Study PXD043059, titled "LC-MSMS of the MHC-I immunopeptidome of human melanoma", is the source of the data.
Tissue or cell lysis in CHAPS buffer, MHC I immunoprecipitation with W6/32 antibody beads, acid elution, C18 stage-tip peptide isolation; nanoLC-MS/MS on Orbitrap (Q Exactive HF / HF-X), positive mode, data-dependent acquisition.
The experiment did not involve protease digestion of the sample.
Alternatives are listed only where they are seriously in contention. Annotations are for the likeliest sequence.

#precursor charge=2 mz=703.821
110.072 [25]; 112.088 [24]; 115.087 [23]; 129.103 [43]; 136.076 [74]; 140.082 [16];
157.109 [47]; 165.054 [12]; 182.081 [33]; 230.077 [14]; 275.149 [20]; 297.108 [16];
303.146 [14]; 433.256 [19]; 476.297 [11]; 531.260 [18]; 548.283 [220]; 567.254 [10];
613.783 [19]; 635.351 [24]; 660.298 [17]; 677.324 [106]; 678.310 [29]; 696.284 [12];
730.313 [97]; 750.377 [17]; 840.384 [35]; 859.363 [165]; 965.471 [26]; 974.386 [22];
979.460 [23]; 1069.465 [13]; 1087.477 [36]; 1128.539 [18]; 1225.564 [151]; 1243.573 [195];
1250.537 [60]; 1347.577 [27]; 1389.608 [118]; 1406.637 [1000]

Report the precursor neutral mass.
Using (m/z − 1.00728) × 2, the mass is 1405.627 Da.

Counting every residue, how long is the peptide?
Length: 10 residues.

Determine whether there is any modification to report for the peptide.
No, there is none to report.

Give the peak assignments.
182.081	y1 +Y
297.108	y2 +D
567.254	y4 +RN
730.313	y5 +Y
859.363	y6 +E
974.386	y7 +D
1087.477	y8 +I
1250.537	y9 +Y
433.256	b3 +RYI
548.283	b4 +D
677.324	b5 +E
840.384	b6 +Y
1225.564	b9 +RND
1069.465	y8-H2O
303.146	b2-NH3
531.260	b4-NH3
660.298	b5-NH3
979.460	b7-NH3
1406.637	prec
112.088	R-NH3 immonium
136.076	Y immonium

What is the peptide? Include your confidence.
RYIDEYRNDY - very strong

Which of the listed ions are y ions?
y1, y2, y4, y5, y6, y7, y8 and y9.

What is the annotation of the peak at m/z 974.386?
The ion observed at m/z 974.386 is y7. It represents the last 7 residues (DEYRNDY), charge 1+.

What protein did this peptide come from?
Dual specificity protein kinase CLK1 (CLK1, P49759), residues 71 to 80.

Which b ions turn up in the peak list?
b3, b4, b5, b6 and b9.